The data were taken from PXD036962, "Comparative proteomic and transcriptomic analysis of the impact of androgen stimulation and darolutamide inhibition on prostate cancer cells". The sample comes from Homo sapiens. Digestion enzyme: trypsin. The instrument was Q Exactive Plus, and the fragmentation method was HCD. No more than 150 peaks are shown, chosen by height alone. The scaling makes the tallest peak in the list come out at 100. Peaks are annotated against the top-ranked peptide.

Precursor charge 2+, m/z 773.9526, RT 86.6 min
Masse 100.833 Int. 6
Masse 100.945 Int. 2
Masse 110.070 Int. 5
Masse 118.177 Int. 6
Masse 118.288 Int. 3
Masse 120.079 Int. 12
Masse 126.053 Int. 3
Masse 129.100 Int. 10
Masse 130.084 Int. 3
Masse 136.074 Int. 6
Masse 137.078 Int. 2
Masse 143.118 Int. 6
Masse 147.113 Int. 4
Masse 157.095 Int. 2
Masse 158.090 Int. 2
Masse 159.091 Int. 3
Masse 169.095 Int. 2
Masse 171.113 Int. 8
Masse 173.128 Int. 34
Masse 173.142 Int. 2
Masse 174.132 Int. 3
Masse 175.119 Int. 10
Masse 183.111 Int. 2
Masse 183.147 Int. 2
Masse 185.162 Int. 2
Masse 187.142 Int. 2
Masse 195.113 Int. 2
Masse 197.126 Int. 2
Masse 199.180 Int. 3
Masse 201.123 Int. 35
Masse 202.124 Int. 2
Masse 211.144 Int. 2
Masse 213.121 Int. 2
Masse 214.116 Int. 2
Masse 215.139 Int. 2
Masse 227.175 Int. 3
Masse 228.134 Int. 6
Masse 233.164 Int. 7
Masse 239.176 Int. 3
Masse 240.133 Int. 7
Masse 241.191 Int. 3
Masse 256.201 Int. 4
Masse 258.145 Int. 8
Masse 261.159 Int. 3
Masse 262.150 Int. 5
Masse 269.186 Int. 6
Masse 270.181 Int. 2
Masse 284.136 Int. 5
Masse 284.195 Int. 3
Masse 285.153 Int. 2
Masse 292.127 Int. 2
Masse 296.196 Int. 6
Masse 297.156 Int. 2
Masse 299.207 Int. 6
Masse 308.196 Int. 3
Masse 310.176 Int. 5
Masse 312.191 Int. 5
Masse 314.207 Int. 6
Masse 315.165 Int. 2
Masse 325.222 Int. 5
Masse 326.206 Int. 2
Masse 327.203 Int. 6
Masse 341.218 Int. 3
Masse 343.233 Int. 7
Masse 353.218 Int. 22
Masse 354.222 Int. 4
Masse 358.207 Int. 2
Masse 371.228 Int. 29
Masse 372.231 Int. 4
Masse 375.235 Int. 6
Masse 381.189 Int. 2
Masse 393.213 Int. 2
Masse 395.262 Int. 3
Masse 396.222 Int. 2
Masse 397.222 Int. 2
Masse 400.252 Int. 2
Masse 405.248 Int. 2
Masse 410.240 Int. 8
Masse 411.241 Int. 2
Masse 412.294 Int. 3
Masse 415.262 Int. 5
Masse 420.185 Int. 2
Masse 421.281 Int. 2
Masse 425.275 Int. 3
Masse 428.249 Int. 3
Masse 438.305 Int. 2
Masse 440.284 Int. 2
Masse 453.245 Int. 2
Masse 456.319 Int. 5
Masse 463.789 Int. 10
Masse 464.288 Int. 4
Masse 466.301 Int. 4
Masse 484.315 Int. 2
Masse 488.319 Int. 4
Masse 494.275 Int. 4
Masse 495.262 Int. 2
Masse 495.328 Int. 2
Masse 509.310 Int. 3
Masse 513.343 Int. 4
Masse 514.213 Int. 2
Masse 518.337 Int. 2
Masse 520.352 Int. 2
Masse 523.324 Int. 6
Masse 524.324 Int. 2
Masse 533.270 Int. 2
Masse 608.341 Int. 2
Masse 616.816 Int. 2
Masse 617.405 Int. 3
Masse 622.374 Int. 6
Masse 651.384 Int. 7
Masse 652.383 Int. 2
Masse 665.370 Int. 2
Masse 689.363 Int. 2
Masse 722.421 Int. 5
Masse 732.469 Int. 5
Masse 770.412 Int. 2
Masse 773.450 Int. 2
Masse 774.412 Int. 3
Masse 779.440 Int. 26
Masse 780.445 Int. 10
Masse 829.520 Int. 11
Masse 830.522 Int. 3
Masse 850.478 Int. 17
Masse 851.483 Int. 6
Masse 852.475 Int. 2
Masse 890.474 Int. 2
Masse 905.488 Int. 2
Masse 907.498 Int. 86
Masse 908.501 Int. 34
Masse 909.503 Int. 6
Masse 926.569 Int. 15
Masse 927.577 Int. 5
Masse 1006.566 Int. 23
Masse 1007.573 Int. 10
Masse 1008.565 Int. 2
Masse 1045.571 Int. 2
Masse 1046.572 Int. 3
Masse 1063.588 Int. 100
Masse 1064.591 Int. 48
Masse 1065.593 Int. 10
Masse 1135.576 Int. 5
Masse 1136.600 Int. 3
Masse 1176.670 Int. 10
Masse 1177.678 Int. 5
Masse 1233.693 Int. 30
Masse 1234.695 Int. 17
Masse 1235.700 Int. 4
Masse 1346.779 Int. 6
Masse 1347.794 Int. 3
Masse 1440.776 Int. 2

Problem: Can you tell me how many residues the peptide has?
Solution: 16 residues in total.

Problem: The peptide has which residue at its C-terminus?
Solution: The residue is arginine (R).

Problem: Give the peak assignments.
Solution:
- 129.100: int. GV-CO
- 136.074: immonium Y
- 143.118: int. IG-CO
- 157.095: int. GV
- 158.090: y1-NH3
- 171.113: int. IG
- 173.128: a2
- 174.132: a2 isotope
- 175.119: y1
- 183.111: b2-H2O
- 199.180: int. II-CO
- 201.123: b2
- 214.116: int. GVG
- 227.175: int. II
- 228.134: int. GIG
- 262.150: y2
- 270.181: int. IGV
- 284.195: int. IIG
- 285.153: int. GVGA
- 292.127: int. GAY
- 296.196: b3-H2O
- 314.207: b3
- 327.203: int. GIGV
- 341.218: int. IGIG
- 343.233: a4
- 353.218: b4-H2O
- 354.222: b4-H2O isotope
- 358.207: y3-NH3
- 371.228: b4
- 372.231: b4 isotope
- 375.235: y3
- 456.319: a5
- 466.301: b5-H2O
- 484.315: b5
- 488.319: y4
- 523.324: b6-H2O
- 524.324: b6-H2O isotope
- 608.341: y13-H2O++
- 651.384: y5
- 652.383: y5 isotope
- 722.421: y6
- 779.440: y7
- 780.445: y7 isotope
- 850.478: y8
- 851.483: y8 isotope
- 890.474: y9-NH3
- 907.498: y9
- 908.501: y9 isotope
- 909.503: y9 2nd isotope
- 1006.566: y10
- 1007.573: y10 isotope
- 1045.571: y11-H2O
- 1063.588: y11
- 1064.591: y11 isotope
- 1065.593: y11 2nd isotope
- 1176.670: y12
- 1177.678: y12 isotope
- 1233.693: y13
- 1234.695: y13 isotope
- 1235.700: y13 2nd isotope
- 1346.779: y14
- 1347.794: y14 isotope

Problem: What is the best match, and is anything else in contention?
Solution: SIIGIGVGAGAYILSR (0.99)